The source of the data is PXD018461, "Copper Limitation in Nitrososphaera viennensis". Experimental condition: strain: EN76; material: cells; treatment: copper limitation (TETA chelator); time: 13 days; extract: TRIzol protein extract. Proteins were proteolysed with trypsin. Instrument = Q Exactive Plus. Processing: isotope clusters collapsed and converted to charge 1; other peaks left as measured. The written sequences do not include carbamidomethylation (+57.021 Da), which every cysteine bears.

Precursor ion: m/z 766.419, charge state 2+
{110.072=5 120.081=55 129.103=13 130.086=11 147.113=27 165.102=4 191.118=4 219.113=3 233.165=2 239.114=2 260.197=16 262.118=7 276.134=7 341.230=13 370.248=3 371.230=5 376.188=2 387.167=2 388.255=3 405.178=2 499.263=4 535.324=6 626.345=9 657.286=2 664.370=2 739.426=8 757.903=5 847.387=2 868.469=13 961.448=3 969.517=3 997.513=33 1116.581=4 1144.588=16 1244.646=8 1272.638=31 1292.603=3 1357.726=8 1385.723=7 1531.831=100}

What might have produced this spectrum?
#1 RIAPGMLEEFQIK [confident]

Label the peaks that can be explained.
y1	147.113
y2	260.197
y3	388.255
y4	535.324
y5	664.370
b3	341.230
b6	626.345
b7	739.426
b8	868.469
b9	997.513
b9++	499.263
b10	1144.588
b11	1272.638
b12	1385.723
y1-H2O	129.103
y1-NH3	130.086
y3-H2O	370.248
y3-NH3	371.230
y11-H2O	1244.646
y12-H2O	1357.726
a9	969.517
a10	1116.581
p-NH3++	757.903
p	1531.831
internal FQ	276.134
internal EFQ-H2O	387.167
internal EFQ	405.178
internal PGMLEE	657.286
immonium F	120.081

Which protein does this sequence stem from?
DNA-directed RNA polymerase subunit beta (rpoB, A0A060HG39), residues 243 to 255.

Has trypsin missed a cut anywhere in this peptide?
1: after R1.